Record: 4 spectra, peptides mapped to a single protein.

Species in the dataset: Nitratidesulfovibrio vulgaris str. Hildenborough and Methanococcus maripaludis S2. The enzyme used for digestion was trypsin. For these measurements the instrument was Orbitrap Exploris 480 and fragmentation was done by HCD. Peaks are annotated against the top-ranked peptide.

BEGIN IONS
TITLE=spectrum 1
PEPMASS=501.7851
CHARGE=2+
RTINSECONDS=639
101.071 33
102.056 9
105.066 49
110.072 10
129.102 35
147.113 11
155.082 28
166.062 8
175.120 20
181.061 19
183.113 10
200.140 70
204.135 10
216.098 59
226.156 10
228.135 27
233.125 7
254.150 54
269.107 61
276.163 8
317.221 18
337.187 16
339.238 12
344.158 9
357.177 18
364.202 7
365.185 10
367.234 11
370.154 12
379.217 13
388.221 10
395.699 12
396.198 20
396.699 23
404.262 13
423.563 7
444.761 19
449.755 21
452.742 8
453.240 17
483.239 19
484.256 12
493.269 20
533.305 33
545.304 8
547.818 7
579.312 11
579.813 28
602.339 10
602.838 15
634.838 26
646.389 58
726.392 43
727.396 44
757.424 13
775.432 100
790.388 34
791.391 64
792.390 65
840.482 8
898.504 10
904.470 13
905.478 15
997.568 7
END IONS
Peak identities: y1 175.120, y2 276.163, y3 404.262, y4 533.305, y5 646.389, y6 775.432, y6++ 388.221, y7++ 444.761, b2 228.135, b3 357.177, b6 727.396, b6++ 364.202, y6-H2O 757.424, y6-H2O++ 379.217, b4-NH3 453.240, a2 200.140, p-NH3++ 493.269, immonium E 102.056
Proposed peptide: NLEIEKTR
P(correct): 0.99
Close rivals: none

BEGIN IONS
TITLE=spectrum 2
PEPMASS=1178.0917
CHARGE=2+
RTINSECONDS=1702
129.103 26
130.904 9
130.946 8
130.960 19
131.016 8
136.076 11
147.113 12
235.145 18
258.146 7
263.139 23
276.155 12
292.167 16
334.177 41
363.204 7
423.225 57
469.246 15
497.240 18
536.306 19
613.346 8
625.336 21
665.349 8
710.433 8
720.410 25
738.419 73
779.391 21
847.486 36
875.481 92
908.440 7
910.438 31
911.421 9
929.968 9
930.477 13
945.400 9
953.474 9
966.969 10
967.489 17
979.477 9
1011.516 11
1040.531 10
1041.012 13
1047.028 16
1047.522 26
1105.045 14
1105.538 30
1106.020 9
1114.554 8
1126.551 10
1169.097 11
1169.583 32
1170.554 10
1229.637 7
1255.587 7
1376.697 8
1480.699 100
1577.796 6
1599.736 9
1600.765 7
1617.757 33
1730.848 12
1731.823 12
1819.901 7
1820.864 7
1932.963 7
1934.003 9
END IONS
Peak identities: y1 147.113, y2 276.155, y3 423.225, y4 536.306, y5 665.349, y6 779.391, y7 908.440, y8 979.477, y9 1126.551, y10 1255.587, y12 1480.699, y13 1617.757, y14 1730.848, y15++ 929.968, y16++ 1011.516, y17++ 1047.028, b2 263.139, b3 334.177, b4 497.240, b5 625.336, b6 738.419, b7 875.481, b10 1229.637, b11 1376.697, b15++ 910.438, b16 1932.963, b16++ 966.969, b18++ 1105.045, y1-H2O 129.103, y2-H2O 258.146, y13-H2O 1599.736, b6-H2O 720.410, a2 235.145, a4 469.246, a7 847.486, p-H2O++ 1169.097, p-NH3++ 1169.583, internal-YK 292.167, internal-AYK 363.204, immonium Y 136.076, y15++ isotope 930.477, y17++ isotope 1047.522, b18++ isotope 1105.538
Proposed peptide: YVAYKIHPQEFAENEIFEK
P(correct): 0.99
Close rivals: none

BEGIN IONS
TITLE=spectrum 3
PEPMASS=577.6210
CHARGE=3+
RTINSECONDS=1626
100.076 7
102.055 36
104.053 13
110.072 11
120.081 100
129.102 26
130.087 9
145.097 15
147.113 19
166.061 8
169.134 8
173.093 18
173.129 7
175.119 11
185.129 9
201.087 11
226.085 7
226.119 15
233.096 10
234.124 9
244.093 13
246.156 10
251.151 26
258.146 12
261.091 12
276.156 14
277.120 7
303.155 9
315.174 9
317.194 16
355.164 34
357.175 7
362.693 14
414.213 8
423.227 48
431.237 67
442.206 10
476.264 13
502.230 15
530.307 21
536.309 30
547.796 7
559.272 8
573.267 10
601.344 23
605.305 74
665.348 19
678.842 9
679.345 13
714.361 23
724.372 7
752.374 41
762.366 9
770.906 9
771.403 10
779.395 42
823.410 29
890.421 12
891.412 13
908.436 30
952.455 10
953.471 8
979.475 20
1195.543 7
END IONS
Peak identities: y1 147.113, y2 276.156, y3 423.227, y4 536.309, y5 665.348, y6 779.395, y7 908.436, y8 979.475, b2 251.151, b4 476.264, b5 605.305, b5++ 303.155, b6 752.374, b7 823.410, b8 952.455, b10 1195.543, y1-H2O 129.102, y1-NH3 130.087, y2-H2O 258.146, y6-NH3 762.366, y7-H2O 890.421, y7-NH3 891.412, internal-AE 201.087, internal-PQ 226.119, internal-EN 244.093, internal-EF 277.120, internal-PQE 355.164, internal-NEI 357.175, internal-PQEF 502.230, internal-PQEFA 573.267, immonium E 102.055, immonium H 110.072, immonium F 120.081
Proposed peptide: IHPQEFAENEIFEK
P(correct): 0.99
Close rivals: none
Probable co-eluting peptide: ATMEVLDKETGKIIKLPVNTTAVNAAR [z=5] - b2 173.093, y1 175.119, y2 246.156, y3 317.194, y4 431.237, y5 530.307, y6 601.344

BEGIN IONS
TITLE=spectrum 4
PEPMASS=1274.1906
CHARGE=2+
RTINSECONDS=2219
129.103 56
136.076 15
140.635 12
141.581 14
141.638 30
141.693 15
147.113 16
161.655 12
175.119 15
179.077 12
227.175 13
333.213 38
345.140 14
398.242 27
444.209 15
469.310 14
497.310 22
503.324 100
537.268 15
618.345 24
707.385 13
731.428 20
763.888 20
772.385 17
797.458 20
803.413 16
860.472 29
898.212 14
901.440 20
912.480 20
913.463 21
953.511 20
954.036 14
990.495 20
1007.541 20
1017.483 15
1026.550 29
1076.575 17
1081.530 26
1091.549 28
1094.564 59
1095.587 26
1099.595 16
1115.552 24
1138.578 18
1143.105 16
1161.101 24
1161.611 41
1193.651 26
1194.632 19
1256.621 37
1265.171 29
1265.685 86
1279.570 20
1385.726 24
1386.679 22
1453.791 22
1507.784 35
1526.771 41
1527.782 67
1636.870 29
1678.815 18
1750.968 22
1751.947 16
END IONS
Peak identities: y1 147.113, y3 333.213, y5 503.324, y6 618.345, y7 731.428, y8 860.472, y9 1007.541, y10 1094.564, y11 1193.651, y14 1507.784, y22++ 1161.101, b2 227.175, b4 398.242, b5 497.310, b8 797.458, b9 912.480, b14 1453.791, y1-H2O 129.103, y10-H2O 1076.575, b22-NH3++ 1143.105, a5 469.310, p-H2O++ 1265.171, p-NH3++ 1265.685, y22++ isotope 1161.611
Proposed peptide: LLGNVSNVDKSNIVSFELDGISVK
P(correct): 0.99
Close rivals: none

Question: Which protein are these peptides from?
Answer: Conserved hypothetical archaeal protein (MMP1070, Q6LYC1, Methanococcus maripaludis).

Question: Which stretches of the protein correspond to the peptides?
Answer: YVAYKIHPQEFAENEIFEK (8-26), IHPQEFAENEIFEK (13-26), LLGNVSNVDKSNIVSFELDGISVK (40-63), NLEIEKTR (113-120).

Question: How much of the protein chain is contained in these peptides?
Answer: Out of 210 residues, 51; that is 24%.